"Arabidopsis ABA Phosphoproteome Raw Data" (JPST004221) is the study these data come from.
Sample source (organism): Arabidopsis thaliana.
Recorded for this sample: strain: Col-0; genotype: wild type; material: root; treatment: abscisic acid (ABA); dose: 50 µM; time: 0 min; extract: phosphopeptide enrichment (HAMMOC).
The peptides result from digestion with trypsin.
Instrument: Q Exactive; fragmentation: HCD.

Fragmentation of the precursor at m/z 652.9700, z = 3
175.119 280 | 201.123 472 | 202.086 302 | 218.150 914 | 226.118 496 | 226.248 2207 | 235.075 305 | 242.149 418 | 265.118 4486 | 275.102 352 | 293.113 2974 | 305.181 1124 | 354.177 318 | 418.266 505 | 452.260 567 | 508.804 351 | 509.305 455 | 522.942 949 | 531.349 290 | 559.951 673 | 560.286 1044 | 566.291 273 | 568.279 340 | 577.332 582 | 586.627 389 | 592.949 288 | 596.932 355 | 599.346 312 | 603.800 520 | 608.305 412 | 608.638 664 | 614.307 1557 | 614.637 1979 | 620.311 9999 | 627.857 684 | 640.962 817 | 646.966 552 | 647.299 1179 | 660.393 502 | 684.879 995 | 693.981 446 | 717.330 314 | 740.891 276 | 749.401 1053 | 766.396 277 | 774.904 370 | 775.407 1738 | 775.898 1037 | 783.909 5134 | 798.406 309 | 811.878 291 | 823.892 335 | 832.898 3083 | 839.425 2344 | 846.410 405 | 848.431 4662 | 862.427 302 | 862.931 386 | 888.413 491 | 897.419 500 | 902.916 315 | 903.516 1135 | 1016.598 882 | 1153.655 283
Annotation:
- 218.150: y2+
- 305.181: y3+
- 418.266: y4+
- 531.349: y5+
- 660.393: y6+
- 903.516: y8+
- 452.260: y8++
- 1016.598: y9+
- 508.804: y9++
- 1153.655: y10+
- 577.332: y10++
- 627.857: y11++
- 684.879: y12++
- 749.401: y13++
- 832.898: y14++
- 897.419: y15++
- 293.113: b2+
- 201.123: y2-NH3+
- 740.891: y13-NH3++
- 783.909: y14-H3PO4++
- 823.892: y14-H2O++
- 848.431: y15-H3PO4++
- 888.413: y15-H2O++
- 275.102: b2-H2O+
- 265.118: a2+
- 620.311: prec-H3PO4+++
- 646.966: prec-H2O+++
- 647.299: prec-NH3+++
Candidate: YES[+79.9663]ENTHLKDELLSAK
Certainty: 99%
PTMs: phosphorylation on S3 | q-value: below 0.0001 | Order not fixed by the main ion series: K9-D10, A15-K16